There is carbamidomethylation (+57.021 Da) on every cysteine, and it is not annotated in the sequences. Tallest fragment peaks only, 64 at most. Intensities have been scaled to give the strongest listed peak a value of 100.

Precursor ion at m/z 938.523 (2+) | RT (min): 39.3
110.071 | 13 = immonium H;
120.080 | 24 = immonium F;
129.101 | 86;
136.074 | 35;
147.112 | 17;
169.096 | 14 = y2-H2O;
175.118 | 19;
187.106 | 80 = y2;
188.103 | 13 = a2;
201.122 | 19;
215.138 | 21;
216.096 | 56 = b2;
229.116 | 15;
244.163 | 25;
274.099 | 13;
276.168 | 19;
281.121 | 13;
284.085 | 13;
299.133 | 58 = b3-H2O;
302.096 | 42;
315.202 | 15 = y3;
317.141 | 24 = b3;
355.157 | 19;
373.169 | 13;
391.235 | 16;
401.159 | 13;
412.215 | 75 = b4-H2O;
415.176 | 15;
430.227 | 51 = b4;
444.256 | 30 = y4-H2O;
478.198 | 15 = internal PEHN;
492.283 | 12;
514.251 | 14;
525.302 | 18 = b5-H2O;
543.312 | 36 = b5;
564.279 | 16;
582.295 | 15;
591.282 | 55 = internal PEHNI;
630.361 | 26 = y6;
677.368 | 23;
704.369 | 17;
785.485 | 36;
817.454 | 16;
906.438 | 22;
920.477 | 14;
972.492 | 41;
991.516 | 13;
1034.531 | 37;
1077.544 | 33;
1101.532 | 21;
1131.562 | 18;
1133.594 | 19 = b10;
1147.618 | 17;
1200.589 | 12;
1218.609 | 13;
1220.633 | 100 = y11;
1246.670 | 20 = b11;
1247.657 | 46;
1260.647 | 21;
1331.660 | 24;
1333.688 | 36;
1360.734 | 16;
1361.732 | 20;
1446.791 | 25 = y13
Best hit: NTTIIIPEHNIPAFKPA [0.99]
Modifications: none
Calculated mass: 1875.0254 Da
Explained intensity: 44%
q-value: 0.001
Precursor neutral mass: 1875.031 Da
Termini: one end was not made by the enzyme
Residues whose order the peaks leave open: N1-T2, P7-N10, P12-F14, P16-A17

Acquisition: Sample conditions: organism: human gut metagenome; material: feces (ex vivo cultured gut microbiota). Digestion was done with trypsin. Spectra from Orbitrap Exploris 480, fragmentation method HCD.